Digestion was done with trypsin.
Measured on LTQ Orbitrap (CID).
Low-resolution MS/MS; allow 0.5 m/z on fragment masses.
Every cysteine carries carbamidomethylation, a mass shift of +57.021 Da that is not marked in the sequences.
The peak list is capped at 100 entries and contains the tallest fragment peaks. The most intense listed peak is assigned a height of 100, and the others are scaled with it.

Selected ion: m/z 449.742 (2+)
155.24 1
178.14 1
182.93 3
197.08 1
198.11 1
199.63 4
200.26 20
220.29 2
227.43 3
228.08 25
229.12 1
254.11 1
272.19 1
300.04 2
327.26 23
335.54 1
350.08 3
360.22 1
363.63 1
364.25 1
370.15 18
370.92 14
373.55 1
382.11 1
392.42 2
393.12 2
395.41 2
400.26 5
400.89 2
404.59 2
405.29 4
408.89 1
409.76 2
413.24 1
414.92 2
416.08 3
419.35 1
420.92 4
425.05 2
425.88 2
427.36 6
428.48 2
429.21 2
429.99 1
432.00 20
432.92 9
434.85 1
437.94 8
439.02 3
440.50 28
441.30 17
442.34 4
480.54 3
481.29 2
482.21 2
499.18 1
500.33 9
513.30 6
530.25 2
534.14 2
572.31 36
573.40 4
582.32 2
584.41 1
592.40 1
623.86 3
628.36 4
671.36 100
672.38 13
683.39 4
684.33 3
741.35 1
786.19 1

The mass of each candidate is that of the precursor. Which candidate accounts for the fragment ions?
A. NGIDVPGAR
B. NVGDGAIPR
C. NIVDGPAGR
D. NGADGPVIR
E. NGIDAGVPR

Best fit: C

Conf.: highly likely
Marked peaks: a2 = 200.26, b2 = 228.08, b3 = 327.26, y4 = 400.26, b5-NH3 = 482.21, y6 = 572.31, y6 iso1 = 573.40, y7 = 671.36, y7 iso1 = 672.38